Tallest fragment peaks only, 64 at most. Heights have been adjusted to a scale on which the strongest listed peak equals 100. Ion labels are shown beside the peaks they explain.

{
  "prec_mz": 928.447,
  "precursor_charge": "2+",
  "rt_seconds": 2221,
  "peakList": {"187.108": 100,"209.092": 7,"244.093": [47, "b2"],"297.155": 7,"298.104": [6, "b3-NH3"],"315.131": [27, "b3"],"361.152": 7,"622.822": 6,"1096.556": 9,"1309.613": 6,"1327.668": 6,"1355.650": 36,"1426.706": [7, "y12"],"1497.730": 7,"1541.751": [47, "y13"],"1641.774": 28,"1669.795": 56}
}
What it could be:
* ENADYVGEKFAEEARK, probability 60%
Measured neutral mass: 1854.879 Da

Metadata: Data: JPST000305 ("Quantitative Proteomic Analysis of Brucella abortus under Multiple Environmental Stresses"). Taxon: Brucella abortus. Experimental condition: strain: 104-M; material: cells. For digestion, trypsin was used. Acquired on Q Exactive.